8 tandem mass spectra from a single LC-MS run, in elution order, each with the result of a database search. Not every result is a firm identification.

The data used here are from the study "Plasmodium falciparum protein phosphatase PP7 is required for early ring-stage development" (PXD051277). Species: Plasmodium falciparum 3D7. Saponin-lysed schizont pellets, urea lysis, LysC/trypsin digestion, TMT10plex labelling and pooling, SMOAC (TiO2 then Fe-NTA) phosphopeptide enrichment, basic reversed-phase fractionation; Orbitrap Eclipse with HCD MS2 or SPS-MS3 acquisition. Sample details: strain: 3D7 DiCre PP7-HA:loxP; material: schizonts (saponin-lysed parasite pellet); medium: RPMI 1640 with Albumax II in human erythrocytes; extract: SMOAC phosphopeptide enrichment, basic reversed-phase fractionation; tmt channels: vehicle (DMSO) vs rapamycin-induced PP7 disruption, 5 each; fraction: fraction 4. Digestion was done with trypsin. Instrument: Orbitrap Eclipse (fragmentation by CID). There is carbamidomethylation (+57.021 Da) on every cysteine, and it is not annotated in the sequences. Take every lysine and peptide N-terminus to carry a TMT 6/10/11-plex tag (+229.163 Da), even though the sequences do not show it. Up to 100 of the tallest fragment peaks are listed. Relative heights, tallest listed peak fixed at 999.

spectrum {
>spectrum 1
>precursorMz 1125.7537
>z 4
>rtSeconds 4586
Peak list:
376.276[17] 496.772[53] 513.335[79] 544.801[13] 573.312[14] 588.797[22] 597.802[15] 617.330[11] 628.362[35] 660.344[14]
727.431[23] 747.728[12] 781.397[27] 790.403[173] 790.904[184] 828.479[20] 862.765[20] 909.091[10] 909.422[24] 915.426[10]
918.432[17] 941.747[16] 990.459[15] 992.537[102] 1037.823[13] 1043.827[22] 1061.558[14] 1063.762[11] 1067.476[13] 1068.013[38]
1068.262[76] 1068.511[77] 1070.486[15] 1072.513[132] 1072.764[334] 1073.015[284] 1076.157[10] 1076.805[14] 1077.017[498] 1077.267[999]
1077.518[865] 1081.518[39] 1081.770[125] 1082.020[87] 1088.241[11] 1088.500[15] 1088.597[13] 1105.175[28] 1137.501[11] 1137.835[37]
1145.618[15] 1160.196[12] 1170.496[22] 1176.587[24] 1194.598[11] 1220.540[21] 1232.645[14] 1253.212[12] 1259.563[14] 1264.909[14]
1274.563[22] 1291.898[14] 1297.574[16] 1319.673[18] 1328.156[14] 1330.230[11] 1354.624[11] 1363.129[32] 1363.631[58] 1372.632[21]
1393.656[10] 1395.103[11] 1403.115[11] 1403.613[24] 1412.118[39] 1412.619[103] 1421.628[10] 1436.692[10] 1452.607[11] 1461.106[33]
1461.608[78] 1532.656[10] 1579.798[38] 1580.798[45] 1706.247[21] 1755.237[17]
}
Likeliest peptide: RTNIYDS(ph)DEES(ph)ESSEETSKDPYSSGPYTVDHK
How sure: 0.25
Close rivals: RTNIYDS(ph)DEESESS(ph)EETSKDPYSSGPYTVDHK (0.15); RTNIYDS(ph)DEESES(ph)SEETSKDPYSSGPYTVDHK (0.15); RTNIYDS(ph)DEESESSEETS(ph)KDPYSSGPYTVDHK (0.15); none of these (0.30)
Same sequence; the site is what is uncertain.
Measured neutral mass: 4498.986 Da
Identified fragments, assuming the first: 376.276 (y(1)), 513.335 (y(2)), 628.362 (y(3)), 727.431 (y(4)), 828.479 (y(5)), 1088.597 (y(7)), 544.801 (y(7)++), 1145.618 (y(8)), 573.312 (y(8)++), 1232.645 (y(9)), 1319.673 (y(10)), 660.344 (y(10)++), 1579.798 (y(12)), 790.403 (y(12)++), 1076.157 (y(24)+++), 992.537 (b(6)), 496.772 (b(6)++), 1274.563 (b(8)), 1403.613 (b(9)), 1532.656 (b(10)), 1461.106 (b(20)++), 1755.237 (b(26)++), 1170.496 (b(26)+++), 781.397 (y(12)-H2O++), 1328.156 (y(20)-NH3++), 1061.558 (b(7)-H3PO4), 1176.587 (b(8)-H3PO4), 588.797 (b(8)-H3PO4++), 1412.118 (b(20)-H3PO4++), 1706.247 (b(26)-H3PO4++), 790.904 (y(12)++ isotope), 1412.619 (b(20)-H3PO4++ isotope), 1461.608 (b(20)++ isotope), 1580.798 (y(12) isotope)

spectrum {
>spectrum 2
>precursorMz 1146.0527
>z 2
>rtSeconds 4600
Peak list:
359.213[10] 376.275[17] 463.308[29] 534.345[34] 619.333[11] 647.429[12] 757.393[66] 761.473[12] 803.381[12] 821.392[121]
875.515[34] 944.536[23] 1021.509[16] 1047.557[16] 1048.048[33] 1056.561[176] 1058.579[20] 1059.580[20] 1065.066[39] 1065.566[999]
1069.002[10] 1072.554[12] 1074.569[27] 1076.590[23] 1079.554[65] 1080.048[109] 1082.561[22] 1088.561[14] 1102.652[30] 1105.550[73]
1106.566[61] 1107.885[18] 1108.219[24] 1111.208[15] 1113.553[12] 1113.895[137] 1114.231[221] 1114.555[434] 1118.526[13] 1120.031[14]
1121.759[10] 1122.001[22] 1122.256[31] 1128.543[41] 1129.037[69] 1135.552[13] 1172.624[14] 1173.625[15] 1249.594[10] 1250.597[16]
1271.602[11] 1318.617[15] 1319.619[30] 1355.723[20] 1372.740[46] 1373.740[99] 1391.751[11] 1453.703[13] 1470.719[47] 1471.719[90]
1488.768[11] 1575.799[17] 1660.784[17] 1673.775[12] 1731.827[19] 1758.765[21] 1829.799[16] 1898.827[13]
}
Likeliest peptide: EM(ox)LSDSLNNS(ph)NNIASK
How sure: 0.90
Close rivals: none in contention
Calculated mass: 2290.0918 Da | Measured neutral mass: 2290.091 Da | Order not fixed by the main ion series: M2-L3, S4-D5, S6-L7
Identified fragments: 376.275 (y(1)), 463.308 (y(2)), 534.345 (y(3)), 647.429 (y(4)), 761.473 (y(5)), 875.515 (y(6)), 1470.719 (y(11)), 359.213 (b(1)), 619.333 (b(3)), 821.392 (b(5)), 1021.509 (b(7)), 1135.552 (b(8)), 1249.594 (b(9)), 944.536 (y(7)-H3PO4), 1058.579 (y(8)-H3PO4), 1172.624 (y(9)-H3PO4), 1372.740 (y(11)-H3PO4), 1453.703 (y(11)-NH3), 757.393 (b(5)-CH4SO), 803.381 (b(5)-H2O), 1118.526 (b(8)-NH3), 1318.617 (b(10)-H3PO4), 1059.580 (y(8)-H3PO4 isotope), 1173.625 (y(9)-H3PO4 isotope), 1250.597 (b(9) isotope)

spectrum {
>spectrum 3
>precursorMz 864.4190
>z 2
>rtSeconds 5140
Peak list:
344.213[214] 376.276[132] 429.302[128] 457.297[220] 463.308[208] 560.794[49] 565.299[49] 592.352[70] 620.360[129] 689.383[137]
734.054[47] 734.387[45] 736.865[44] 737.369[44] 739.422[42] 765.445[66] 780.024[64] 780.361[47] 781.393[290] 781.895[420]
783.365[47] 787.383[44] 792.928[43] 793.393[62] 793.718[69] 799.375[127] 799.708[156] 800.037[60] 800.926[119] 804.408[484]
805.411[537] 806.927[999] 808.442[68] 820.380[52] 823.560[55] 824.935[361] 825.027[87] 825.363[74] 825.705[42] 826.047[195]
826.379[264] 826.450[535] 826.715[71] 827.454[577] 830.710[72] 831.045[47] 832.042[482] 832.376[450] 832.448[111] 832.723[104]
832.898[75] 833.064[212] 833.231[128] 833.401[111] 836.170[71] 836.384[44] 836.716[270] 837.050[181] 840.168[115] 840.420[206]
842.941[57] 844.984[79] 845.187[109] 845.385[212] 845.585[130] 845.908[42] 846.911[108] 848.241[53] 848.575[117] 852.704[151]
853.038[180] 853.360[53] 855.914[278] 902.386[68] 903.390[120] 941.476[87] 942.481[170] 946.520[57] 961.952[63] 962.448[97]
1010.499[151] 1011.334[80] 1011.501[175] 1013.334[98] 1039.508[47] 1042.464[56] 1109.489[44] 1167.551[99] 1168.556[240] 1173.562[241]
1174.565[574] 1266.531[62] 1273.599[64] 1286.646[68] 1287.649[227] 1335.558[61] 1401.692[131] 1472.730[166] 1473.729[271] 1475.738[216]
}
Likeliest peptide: NIYS(ph)DSFESK
How sure: 0.99
Close rivals: none in contention
Calculated mass: 1726.8221 Da | Measured neutral mass: 1726.823 Da | Order not fixed by the main ion series: none
Identified fragments: 376.276 (y(1)), 463.308 (y(2)), 592.352 (y(3)), 739.422 (y(4)), 826.450 (y(5)), 941.476 (y(6)), 344.213 (b(1)), 457.297 (b(2)), 620.360 (b(3)), 902.386 (b(5)), 808.442 (y(5)-H2O), 1010.499 (y(7)-H3PO4), 1173.562 (y(8)-H3PO4), 1286.646 (y(9)-H3PO4), 689.383 (b(4)-H3PO4), 804.408 (b(5)-H3PO4), 1167.551 (b(8)-H3PO4), 429.302 (a(2)), 1011.501 (y(7)-H3PO4 isotope)

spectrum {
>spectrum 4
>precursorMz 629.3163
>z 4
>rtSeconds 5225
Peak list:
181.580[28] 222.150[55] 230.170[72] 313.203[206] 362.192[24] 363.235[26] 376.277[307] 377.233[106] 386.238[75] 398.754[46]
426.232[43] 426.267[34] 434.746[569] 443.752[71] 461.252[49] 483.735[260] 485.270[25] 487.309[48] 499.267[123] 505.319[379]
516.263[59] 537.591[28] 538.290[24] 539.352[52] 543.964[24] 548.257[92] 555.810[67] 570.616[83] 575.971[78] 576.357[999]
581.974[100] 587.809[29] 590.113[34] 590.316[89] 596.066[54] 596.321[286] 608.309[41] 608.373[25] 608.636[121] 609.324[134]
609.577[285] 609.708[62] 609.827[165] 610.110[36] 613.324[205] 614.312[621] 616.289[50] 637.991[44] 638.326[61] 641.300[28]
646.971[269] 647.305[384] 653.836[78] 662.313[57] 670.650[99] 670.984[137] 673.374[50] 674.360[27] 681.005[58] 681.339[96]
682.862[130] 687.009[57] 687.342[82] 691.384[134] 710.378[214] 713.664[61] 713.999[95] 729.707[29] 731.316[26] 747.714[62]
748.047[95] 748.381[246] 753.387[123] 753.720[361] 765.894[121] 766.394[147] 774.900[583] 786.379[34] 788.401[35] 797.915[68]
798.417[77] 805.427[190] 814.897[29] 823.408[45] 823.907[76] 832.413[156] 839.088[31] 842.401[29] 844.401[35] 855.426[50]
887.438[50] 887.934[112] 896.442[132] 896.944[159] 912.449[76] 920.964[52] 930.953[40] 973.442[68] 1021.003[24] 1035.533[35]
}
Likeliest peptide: GRLS(ph)QDEIDRMVNDAEK
How sure: 0.99
Close rivals: none in contention
Calculated mass: 2513.2351 Da | Measured neutral mass: 2513.236 Da | Order not fixed by the main ion series: G1-R2, L3-S4
Identified fragments: 376.277 (y(1)), 505.319 (y(2)), 576.357 (y(3)), 691.384 (y(4)), 805.427 (y(5)), 1035.533 (y(7)), 596.321 (y(8)++), 653.836 (y(9)++), 710.378 (y(10)++), 774.900 (y(11)++), 832.413 (y(12)++), 896.442 (y(13)++), 222.150 (b(2)++), 362.192 (b(4)++), 483.735 (b(6)++), 548.257 (b(7)++), 662.313 (b(9)++), 537.591 (b(11)+++), 855.426 (b(12)++), 570.616 (b(12)+++), 646.971 (b(14)+++), 670.650 (b(15)+++), 713.664 (b(16)+++), 487.309 (y(2)-H2O), 673.374 (y(4)-H2O), 674.360 (y(4)-NH3), 788.401 (y(5)-NH3), 587.809 (y(8)-NH3++), 765.894 (y(11)-H2O++), 823.408 (y(12)-H2O++), 823.907 (y(12)-NH3++), 887.438 (y(13)-H2O++), 887.934 (y(13)-NH3++), 930.953 (y(14)-H3PO4++), 426.267 (b(2)-NH3), 539.352 (b(3)-NH3), 313.203 (b(4)-H3PO4++), 377.233 (b(5)-H3PO4++), 434.746 (b(6)-H3PO4++), 499.267 (b(7)-H3PO4++), 555.810 (b(8)-H3PO4++), 613.324 (b(9)-H3PO4++), 920.964 (b(14)-H3PO4++), 1021.003 (b(16)-H3PO4++), 516.263 (internal-IDRM), 230.170 (tag ion), 647.305 (b(14)+++ isotope), 670.984 (b(15)+++ isotope), 713.999 (b(16)+++ isotope), 766.394 (y(11)-H2O++ isotope), 896.944 (y(13)++ isotope)

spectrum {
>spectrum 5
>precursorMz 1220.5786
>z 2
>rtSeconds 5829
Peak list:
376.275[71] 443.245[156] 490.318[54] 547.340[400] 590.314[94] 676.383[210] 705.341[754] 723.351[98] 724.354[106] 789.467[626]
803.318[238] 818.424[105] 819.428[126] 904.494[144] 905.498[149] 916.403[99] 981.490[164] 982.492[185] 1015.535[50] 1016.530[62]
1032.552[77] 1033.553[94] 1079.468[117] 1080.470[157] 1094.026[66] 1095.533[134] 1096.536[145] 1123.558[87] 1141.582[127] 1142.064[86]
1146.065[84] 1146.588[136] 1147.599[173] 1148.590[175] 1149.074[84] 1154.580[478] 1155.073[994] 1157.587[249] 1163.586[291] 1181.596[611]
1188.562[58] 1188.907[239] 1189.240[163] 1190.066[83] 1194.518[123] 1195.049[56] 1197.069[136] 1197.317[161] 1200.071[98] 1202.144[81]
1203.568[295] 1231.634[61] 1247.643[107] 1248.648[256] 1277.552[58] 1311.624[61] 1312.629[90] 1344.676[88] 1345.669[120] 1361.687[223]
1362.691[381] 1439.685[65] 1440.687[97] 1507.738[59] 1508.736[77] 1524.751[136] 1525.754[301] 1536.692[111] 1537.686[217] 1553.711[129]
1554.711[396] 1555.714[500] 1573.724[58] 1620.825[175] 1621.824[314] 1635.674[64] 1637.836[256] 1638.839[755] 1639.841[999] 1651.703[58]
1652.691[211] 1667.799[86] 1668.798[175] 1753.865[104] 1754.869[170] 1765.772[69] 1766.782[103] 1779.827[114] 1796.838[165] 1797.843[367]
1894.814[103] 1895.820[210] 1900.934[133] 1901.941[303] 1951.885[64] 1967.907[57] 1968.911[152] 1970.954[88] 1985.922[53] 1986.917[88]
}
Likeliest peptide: SGS(ph)FDLYNTNQDIEGNK
How sure: 0.65
Close rivals: S(ph)GSFDLYNTNQDIEGNK (0.35)
Same sequence; the site is what is uncertain.
Measured neutral mass: 2439.143 Da
Identified fragments, assuming the first: 376.275 (y(1)), 490.318 (y(2)), 547.340 (y(3)), 676.383 (y(4)), 789.467 (y(5)), 904.494 (y(6)), 1032.552 (y(7)), 1146.588 (y(8)), 1247.643 (y(9)), 1361.687 (y(10)), 1524.751 (y(11)), 1637.836 (y(12)), 819.428 (y(12)++), 803.318 (b(5)), 916.403 (b(6)), 1079.468 (b(7)), 1015.535 (y(7)-NH3), 443.245 (b(3)-H3PO4), 590.314 (b(4)-H3PO4), 705.341 (b(5)-H3PO4), 818.424 (b(6)-H3PO4), 981.490 (b(7)-H3PO4), 1095.533 (b(8)-H3PO4), 1553.711 (b(12)-H3PO4), 905.498 (y(6) isotope), 982.492 (b(7)-H3PO4 isotope), 1016.530 (y(7)-NH3 isotope), 1033.553 (y(7) isotope), 1096.536 (b(8)-H3PO4 isotope), 1147.599 (y(8) isotope)

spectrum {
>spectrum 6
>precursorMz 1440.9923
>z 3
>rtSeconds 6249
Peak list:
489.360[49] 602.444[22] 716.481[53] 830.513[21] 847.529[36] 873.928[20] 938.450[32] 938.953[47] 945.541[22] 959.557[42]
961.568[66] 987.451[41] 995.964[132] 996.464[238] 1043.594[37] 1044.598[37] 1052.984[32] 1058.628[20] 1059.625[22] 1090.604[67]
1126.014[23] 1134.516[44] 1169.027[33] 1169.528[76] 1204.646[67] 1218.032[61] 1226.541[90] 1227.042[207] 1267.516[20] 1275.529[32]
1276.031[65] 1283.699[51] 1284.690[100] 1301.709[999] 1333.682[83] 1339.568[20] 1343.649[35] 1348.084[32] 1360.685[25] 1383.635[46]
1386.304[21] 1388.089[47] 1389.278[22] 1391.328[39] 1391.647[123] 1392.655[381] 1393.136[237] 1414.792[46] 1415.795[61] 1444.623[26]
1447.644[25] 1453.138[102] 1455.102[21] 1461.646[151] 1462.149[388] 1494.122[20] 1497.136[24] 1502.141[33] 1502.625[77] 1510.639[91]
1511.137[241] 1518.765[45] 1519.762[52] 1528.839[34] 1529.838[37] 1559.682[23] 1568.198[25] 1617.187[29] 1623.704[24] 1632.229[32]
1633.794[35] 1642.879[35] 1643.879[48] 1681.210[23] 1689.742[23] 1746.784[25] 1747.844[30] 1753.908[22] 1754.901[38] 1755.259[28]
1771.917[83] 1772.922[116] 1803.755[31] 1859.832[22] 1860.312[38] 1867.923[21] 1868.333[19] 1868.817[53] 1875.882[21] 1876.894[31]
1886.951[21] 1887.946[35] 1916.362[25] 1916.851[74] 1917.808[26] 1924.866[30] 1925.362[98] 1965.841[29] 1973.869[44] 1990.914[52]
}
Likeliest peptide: KENEMNEANNNEDNYS(ph)DENNIPNENMNIIK
How sure: 0.99
Close rivals: none in contention
Calculated mass: 4319.9557 Da | Measured neutral mass: 4319.955 Da | Order not fixed by the main ion series: K1-N3, A8-N9, P22-E24, M26-N27, I29-K30
Identified fragments: 489.360 (y(2)), 602.444 (y(3)), 847.529 (y(5)), 961.568 (y(6)), 1301.709 (y(9)), 1414.792 (y(10)), 1528.839 (y(11)), 1642.879 (y(12)), 1771.917 (y(13)), 1886.951 (y(14)), 830.513 (b(3)), 959.557 (b(4)), 1090.604 (b(5)), 1204.646 (b(6)), 1333.682 (b(7)), 1518.765 (b(9)), 873.928 (b(11)++), 1875.882 (b(12)), 938.450 (b(12)++), 1990.914 (b(13)), 995.964 (b(13)++), 1052.984 (b(14)++), 1134.516 (b(15)++), 1275.529 (b(17)++), 1510.639 (b(21)++), 1283.699 (y(9)-H2O), 1284.690 (y(9)-NH3), 1753.908 (y(13)-H2O), 1754.901 (y(13)-NH3), 987.451 (b(13)-NH3++), 1169.027 (b(16)-H3PO4++), 1226.541 (b(17)-H3PO4++), 1348.084 (b(19)-H3PO4++), 1461.646 (b(21)-H3PO4++), 938.953 (b(12)++ isotope), 996.464 (b(13)++ isotope), 1169.528 (b(16)-H3PO4++ isotope), 1227.042 (b(17)-H3PO4++ isotope), 1276.031 (b(17)++ isotope), 1415.795 (y(10) isotope), 1462.149 (b(21)-H3PO4++ isotope), 1511.137 (b(21)++ isotope), 1519.762 (b(9) isotope), 1529.838 (y(11) isotope), 1643.879 (y(12) isotope), 1772.922 (y(13) isotope), 1876.894 (b(12) isotope), 1887.946 (y(14) isotope)

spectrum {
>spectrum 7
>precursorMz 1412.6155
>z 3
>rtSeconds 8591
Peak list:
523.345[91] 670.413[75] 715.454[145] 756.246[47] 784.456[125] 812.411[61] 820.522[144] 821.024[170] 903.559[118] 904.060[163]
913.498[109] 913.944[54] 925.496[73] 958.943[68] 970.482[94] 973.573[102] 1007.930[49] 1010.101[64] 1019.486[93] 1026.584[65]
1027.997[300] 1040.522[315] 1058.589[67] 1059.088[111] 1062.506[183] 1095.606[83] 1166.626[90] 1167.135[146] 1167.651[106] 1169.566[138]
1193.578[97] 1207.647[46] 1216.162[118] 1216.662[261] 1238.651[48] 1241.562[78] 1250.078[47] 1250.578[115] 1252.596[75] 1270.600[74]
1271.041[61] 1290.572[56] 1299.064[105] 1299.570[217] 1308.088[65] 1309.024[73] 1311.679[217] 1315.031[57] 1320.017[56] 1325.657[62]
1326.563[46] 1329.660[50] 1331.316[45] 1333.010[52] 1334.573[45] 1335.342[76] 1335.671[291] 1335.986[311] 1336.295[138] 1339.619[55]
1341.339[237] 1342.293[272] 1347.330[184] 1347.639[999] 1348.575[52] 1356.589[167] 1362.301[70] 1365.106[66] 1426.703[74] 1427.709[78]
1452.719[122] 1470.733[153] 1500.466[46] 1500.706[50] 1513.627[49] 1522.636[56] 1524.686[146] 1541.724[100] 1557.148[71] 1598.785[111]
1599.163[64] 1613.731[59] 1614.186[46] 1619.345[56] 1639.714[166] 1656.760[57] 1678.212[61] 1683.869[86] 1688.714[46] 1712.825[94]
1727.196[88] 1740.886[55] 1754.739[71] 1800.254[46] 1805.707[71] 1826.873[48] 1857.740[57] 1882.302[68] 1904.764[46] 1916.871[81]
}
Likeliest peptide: NTHTELDETSIQNNLDS(ph)PYDDDSES(ph)LENFFK
How sure: 0.98
Close rivals: none in contention
Calculated mass: 4234.8187 Da | Measured neutral mass: 4234.825 Da | Order not fixed by the main ion series: N1-E5, T9-I11, P18-Y19, D22-E24, F30-K31
Identified fragments: 523.345 (y(2)), 670.413 (y(3)), 784.456 (y(4)), 913.498 (y(5)), 1026.584 (y(6)), 1193.578 (y(7)), 1524.686 (y(10)), 1639.714 (y(11)), 1754.739 (y(12)), 1007.930 (y(14)++), 812.411 (b(5)), 925.496 (b(6)), 1040.522 (b(7)), 1169.566 (b(8)), 1470.733 (b(11)), 1598.785 (b(12)), 1712.825 (b(13)), 1826.873 (b(14)), 913.944 (b(14)++), 970.482 (b(15)++), 1027.997 (b(16)++), 1241.562 (b(19)++), 1299.064 (b(20)++), 1356.589 (b(21)++), 1095.606 (y(7)-H3PO4), 1311.679 (y(9)-H3PO4), 1426.703 (y(10)-H3PO4), 1541.724 (y(11)-H3PO4), 1656.760 (y(12)-H3PO4), 1916.871 (y(14)-H3PO4), 958.943 (y(14)-H3PO4++), 1334.573 (y(20)-H3PO4++), 1252.596 (b(9)-H2O), 1452.719 (b(11)-H2O), 1019.486 (b(16)-NH3++), 1062.506 (b(17)-H3PO4++), 1250.078 (b(20)-H3PO4++), 1365.106 (b(22)-H3PO4++), 1513.627 (b(24)-NH3++), 1250.578 (b(20)-H3PO4++ isotope), 1299.570 (b(20)++ isotope), 1427.709 (y(10)-H3PO4 isotope)

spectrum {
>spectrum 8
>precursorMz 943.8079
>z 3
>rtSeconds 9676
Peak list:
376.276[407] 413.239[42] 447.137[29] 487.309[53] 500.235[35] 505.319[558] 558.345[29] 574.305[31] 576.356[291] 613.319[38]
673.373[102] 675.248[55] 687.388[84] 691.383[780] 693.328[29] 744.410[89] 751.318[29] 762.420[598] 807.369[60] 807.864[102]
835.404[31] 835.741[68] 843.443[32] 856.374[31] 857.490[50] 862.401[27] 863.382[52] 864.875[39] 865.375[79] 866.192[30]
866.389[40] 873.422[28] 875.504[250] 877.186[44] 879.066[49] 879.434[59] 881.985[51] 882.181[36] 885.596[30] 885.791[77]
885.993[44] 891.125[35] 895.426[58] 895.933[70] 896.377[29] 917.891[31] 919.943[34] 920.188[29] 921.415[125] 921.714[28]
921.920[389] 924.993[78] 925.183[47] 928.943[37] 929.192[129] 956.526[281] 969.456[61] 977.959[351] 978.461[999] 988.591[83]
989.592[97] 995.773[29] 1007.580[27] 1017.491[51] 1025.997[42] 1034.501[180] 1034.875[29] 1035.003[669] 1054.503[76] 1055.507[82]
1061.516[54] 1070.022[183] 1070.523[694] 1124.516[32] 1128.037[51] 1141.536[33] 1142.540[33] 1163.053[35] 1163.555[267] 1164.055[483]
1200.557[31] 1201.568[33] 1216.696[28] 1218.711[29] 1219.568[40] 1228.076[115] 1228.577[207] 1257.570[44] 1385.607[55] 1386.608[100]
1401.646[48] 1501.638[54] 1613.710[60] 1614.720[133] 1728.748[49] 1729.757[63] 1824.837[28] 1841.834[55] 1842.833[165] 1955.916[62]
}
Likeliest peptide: TQDIS(ph)SISDEDIDIILADAEK
How sure: 0.70
Close rivals: TQDISS(ph)ISDEDIDIILADAEK (0.25)
Same sequence; the site is what is uncertain.
Measured neutral mass: 2828.402 Da
Identified fragments, assuming the first: 376.276 (y(1)), 505.319 (y(2)), 576.356 (y(3)), 691.383 (y(4)), 762.420 (y(5)), 875.504 (y(6)), 988.591 (y(7)), 1216.696 (y(9)), 574.305 (b(3)), 687.388 (b(4)), 1054.503 (b(7)), 1141.536 (b(8)), 1385.607 (b(10)), 1613.710 (b(12)), 1728.748 (b(13)), 1841.834 (b(14)), 487.309 (y(2)-H2O), 558.345 (y(3)-H2O), 673.373 (y(4)-H2O), 744.410 (y(5)-H2O), 857.490 (y(6)-H2O), 843.443 (b(6)-H3PO4), 956.526 (b(7)-H3PO4), 1124.516 (b(8)-NH3), 413.239 (internal-ILAD), 447.137 (internal-SDED), 989.592 (y(7) isotope), 1055.507 (b(7) isotope), 1142.540 (b(8) isotope), 1729.757 (b(13) isotope)